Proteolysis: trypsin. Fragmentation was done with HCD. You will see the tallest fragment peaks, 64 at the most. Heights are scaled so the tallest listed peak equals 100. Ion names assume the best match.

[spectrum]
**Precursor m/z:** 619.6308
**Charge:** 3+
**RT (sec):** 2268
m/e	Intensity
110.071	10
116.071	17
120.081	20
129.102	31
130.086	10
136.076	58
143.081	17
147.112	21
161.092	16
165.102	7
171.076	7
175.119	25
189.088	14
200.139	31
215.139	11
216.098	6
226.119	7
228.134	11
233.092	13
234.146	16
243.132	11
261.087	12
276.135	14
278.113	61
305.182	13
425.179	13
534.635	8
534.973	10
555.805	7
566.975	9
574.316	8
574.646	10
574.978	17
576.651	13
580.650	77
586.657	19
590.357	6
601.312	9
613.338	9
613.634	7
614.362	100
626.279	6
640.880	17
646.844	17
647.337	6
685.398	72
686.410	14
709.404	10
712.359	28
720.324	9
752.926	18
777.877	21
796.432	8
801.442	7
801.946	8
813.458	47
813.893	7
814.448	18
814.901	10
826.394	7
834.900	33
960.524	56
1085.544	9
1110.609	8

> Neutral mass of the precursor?
Using (m/z − 1.00728) × 3, the mass is 1855.871 Da.

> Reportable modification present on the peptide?
No, none to report.

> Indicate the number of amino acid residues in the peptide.
Its length is 16 residues.

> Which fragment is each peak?
  110.07 Imm-H
  120.08 Imm-F
  129.10 y1-H2O
  130.09 y1-NH3
  136.08 Imm-Y
  147.11 y1
  161.09 a2
  171.08 b2-H2O
  189.09 b2
  234.15 y2
  305.18 y3
  613.63 p-H2O(3+)
  646.84 y11(2+)
  712.36 y12(2+)
  720.32 b12(2+)
  777.88 y13(2+)
  826.39 y7-NH3
  834.90 y14(2+)

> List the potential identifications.
STNMMGHRVDYFIASK, probability 0.99
Likely co-fragmented peptide: YNFQAPAVTAR, charge 2, m/z 619.32; its peaks: y1 175.12, b2 278.11, b3 425.18, y6 614.36, y7 685.40, y8 813.46, y9 960.52